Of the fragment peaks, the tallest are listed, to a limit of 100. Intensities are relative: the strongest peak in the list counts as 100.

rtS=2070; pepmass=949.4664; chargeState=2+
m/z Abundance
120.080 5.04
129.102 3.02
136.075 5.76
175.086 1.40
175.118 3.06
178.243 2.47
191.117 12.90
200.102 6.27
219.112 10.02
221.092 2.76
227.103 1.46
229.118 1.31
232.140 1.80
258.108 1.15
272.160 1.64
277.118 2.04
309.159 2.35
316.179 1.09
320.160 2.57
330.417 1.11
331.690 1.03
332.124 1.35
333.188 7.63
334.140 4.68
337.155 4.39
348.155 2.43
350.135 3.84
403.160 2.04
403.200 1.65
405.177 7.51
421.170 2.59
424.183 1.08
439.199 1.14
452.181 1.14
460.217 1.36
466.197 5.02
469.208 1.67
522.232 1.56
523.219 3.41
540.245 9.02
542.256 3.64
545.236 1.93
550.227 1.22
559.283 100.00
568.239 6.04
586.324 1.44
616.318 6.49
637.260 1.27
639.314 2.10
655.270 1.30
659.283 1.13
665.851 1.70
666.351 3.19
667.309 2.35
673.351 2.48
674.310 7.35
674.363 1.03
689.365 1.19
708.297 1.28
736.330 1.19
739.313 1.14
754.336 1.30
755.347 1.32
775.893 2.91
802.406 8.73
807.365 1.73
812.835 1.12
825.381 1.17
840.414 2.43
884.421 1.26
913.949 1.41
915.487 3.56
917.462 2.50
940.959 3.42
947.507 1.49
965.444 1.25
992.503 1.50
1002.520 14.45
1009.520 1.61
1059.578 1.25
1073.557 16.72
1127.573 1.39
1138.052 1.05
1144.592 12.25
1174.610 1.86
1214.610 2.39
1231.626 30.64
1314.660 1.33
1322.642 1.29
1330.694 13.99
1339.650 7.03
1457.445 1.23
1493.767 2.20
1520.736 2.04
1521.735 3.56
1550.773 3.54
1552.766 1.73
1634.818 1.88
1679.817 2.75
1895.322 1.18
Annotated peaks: 120.080 imm(F), 136.075 imm(Y), 175.118 y1+, 191.117 a2+, 219.112 b2+, 221.092 int GY, 227.103 int PE, 232.140 y2+, 272.160 int ASI, 277.118 int FE, 320.160 a3+, 332.124 int EGY-H2O, 333.188 y3+, 334.140 int FEG, 348.155 b3+, 350.135 int EGY, 405.177 b4+, 540.245 a5+, 542.256 y5-NH3+, 550.227 b5-H2O+, 559.283 y5+, 568.239 b5+, 616.318 y12++, 639.314 a6+, 665.851 y13++, 667.309 b6+, 674.310 y6+, 736.330 b7-H2O+, 754.336 b7+, 775.893 y15++, 802.406 y7+, 807.365 b8-H2O+, 825.381 b8+, 840.414 y16++, 913.949 y17++, 915.487 y8+, 940.959 precursor-NH3++, 965.444 b10-H2O+, 1002.520 y9+, 1073.557 y10+, 1127.573 y11-NH3+, 1144.592 y11+, 1214.610 y12-NH3+, 1231.626 y12+, 1330.694 y13+, 1339.650 b13+, 1493.767 y14+, 1550.773 y15+, 1679.817 y16+
Top candidate: AFEGYVSAASIKDPETGR
ID confidence: near certain
Precursor error: -1.8 ppm
Backbone bonds with an ion: 16 of 17
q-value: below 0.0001

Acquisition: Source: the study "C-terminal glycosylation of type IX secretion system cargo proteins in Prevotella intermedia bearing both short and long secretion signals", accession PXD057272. The sample was prepared from Prevotella intermedia ATCC 25611 = DSM 20706. Recorded for this sample: strain: ATCC 25611; medium: brain-heart infusion and tryptic soy broth with hemin, vitamin K and cysteine; time: 24 h growth. Proteins were proteolysed with trypsin. Mass spectrometer used: Orbitrap Fusion Lumos.